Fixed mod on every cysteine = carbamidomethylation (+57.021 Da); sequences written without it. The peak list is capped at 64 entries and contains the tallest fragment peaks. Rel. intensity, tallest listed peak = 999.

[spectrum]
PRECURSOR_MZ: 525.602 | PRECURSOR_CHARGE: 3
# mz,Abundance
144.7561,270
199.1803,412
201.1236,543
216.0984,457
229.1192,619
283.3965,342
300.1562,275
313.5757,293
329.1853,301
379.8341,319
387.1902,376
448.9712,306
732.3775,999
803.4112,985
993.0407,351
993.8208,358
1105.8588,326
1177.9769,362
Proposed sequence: SQLESQVADLVEEK
Estimated probability: 0.90
Matched intensity: 43%; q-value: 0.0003; Precursor neutral mass: 1573.784 Da; Residues the ladder does not order: S1-Q2, E4-V7, D9-K14
Marked peaks: y6 732.3775; y7 803.4112; b2 216.0984; b3 329.1853; y3-H2O 387.1902; ADL internal 300.1562

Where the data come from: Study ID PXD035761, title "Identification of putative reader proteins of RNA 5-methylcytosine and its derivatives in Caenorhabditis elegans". The sample was prepared from Caenorhabditis elegans. Sample details: material: whole worm lysate, RNA bait pulldown; time: gravid adult; medium: NGM plates with E. coli HB101. Digestion enzyme: trypsin. For these measurements the instrument was Q Exactive. The software merged each recognised isotope cluster into one peak at charge 1.